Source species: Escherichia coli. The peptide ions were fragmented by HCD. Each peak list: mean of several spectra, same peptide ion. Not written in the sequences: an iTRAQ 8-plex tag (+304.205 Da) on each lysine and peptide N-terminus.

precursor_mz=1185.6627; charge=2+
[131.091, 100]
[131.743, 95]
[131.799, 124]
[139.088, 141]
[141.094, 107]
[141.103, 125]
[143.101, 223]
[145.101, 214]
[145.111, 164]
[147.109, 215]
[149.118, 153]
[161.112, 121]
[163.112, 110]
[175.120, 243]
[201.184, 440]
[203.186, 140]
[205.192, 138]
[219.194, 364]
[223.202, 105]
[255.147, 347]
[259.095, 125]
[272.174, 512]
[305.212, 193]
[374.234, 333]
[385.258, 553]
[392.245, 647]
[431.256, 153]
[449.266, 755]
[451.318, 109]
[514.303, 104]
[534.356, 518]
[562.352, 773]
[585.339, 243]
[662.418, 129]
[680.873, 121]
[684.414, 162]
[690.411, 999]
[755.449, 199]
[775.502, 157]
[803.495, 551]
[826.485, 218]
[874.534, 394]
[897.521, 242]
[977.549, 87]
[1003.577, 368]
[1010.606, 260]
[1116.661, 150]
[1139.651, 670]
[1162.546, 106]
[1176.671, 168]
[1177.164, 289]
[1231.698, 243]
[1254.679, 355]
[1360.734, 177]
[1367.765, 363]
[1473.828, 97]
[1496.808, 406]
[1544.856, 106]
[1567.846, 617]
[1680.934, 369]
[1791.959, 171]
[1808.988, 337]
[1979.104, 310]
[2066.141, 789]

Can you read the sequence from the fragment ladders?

The uncharged mass of the precursor at m/z 1185.6627 (2+) is 2369.311 Da.

y series, reading in from the C-terminus, initial value water plus a proton (19.018):
y1 175.120: +156.102 = R
y2 272.174: +97.054 = P
y3 385.258: +113.084 = L/I
y4 514.303: +129.045 = E
y5 585.339: +71.036 = A
y6 684.414: +99.075 = V
y7 755.449: +71.035 = A
y8 826.485: +71.036 = A
y9 897.521: +71.036 = A
y10 1010.606: +113.085 = L/I
y11 1139.651: +129.045 = E
y12 1254.679: +115.028 = D
y13 1367.765: +113.086 = L/I
y14 1496.808: +129.043 = E
y15 1567.846: +71.038 = A
y16 1680.934: +113.088 = L/I
y17 1808.988: +128.054 = Q
y19 1979.104: +170.116 = tentatively A + V, or G + L/I, order unknown
Subtract the last y ion from the whole peptide (MH+): 391.21 = S with the terminal +304.21

The b ions, taken from the N-terminus, build up from a proton (1.007):
b1 392.245: +391.238 = S with the terminal +304.21
b2 449.266: +57.021 = G
b3 562.352: +113.086 = L/I
b4 690.411: +128.059 = Q
b5 803.495: +113.084 = L/I
b6 874.534: +71.039 = A
b7 1003.577: +129.043 = E
b8 1116.661: +113.084 = L/I
b9 1231.698: +115.037 = D
b10 1360.734: +129.036 = E
b11 1473.828: +113.094 = L/I
b12 1544.856: +71.028 = A

The matching peptide is SGIQLAELDELAAAVAELPR; 2369.311 Da is its calculated mass. The mass differences alone cannot distinguish L from I.

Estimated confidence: 0.99
Assigned peaks: 175.120: y1 | 255.147: y2-NH3 | 272.174: y2 | 305.212: tag ion | 385.258: y3 | 392.245: b1 | 431.256: b2-H2O | 449.266: b2 | 514.303: y4 | 534.356: a3 | 562.352: b3 | 585.339: y5 | 662.418: a4 | 684.414: y6 | 690.411: b4 | 755.449: y7 | 775.502: a5 | 803.495: b5 | 826.485: y8 | 874.534: b6 | 897.521: y9 | 1003.577: b7 | 1010.606: y10 | 1116.661: b8 | 1139.651: y11 | 1176.671: precursor-H2O(2+) | 1177.164: precursor-NH3(2+) | 1231.698: b9 | 1254.679: y12 | 1360.734: b10 | 1367.765: y13 | 1473.828: b11 | 1496.808: y14 | 1544.856: b12 | 1567.846: y15 | 1680.934: y16 | 1791.959: y17-NH3 | 1808.988: y17 | 1979.104: y19